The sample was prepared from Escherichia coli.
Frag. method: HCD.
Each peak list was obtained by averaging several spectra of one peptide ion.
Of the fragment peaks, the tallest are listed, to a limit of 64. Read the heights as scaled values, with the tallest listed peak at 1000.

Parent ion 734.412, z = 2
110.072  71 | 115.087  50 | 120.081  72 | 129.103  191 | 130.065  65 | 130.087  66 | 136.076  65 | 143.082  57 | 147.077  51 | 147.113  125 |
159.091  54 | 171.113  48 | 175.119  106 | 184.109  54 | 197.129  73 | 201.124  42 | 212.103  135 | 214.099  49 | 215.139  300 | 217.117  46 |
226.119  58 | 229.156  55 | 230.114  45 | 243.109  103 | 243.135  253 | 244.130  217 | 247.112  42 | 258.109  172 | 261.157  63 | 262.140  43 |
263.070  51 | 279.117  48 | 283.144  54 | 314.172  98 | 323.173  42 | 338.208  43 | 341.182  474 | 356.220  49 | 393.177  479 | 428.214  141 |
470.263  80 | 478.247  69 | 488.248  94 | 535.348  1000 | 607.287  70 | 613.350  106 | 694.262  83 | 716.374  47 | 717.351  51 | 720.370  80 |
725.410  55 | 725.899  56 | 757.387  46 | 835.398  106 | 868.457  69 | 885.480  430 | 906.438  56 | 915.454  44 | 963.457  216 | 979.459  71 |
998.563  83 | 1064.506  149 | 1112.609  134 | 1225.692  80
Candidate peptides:
#1 EILNLPERELNK (very strong, 99%)
Elemental formula: C64H110N18O21 | Order not fixed by the main ion series: E1-I2, P6-L10
Ions assigned: y1 = 147.11 | y2 = 261.16 | y7 = 885.48 | y8 = 998.56 | y9 = 1112.61 | y10 = 1225.69 | y10(2+) = 613.35 | b2 = 243.14 | b3 = 356.22 | b4 = 470.26 | y1-18 = 129.10 | y1-17 = 130.09 | y2-17 = 244.13 | y7-17 = 868.46 | b3-18 = 338.21 | a2 = 215.14 | precursor-18(2+) = 725.41 | precursor-17(2+) = 725.90